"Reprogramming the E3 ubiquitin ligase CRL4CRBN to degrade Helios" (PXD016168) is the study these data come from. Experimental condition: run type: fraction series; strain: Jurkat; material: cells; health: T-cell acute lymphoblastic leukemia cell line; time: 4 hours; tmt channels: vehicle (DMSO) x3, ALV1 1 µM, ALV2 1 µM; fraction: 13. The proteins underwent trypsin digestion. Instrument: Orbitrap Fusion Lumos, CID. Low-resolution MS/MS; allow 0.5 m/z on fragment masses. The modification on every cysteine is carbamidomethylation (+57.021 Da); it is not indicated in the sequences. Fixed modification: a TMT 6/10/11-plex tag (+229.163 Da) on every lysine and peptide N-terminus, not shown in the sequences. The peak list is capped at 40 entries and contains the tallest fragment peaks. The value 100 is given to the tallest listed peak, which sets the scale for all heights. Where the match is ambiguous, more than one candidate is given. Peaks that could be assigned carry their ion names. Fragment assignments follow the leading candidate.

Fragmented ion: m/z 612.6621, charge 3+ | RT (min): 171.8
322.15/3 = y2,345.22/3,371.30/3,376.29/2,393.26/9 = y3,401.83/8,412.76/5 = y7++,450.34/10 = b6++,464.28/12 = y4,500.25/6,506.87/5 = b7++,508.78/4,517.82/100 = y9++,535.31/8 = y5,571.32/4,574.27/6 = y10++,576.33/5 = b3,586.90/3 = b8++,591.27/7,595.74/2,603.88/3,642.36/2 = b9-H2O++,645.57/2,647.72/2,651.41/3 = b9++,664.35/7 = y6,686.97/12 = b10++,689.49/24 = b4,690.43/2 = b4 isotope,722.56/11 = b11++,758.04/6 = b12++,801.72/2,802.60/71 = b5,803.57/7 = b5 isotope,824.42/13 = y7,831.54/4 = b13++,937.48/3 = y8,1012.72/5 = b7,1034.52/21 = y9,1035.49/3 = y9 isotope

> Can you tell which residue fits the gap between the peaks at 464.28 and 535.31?
A difference of 71.03 is observed; it matches alanine (A), residue mass 71.04.

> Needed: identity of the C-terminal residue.
Residue: arginine (R).

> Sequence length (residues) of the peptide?
It contains 14 residues.

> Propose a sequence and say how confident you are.
- QAFLLPICEAAAM[+15.9949]R, 99%

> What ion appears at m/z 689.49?
m/z 689.49 is due to b4, that is, the first 4 residues (QAFL), charge 1+.

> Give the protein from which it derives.
Ral GTPase-activating protein subunit alpha-1 (RALGAPA1, Q6GYQ0), residues 417 to 430.

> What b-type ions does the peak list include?
b3, b4, b5, b6, b7, b8, b9, b10, b11, b12 and b13.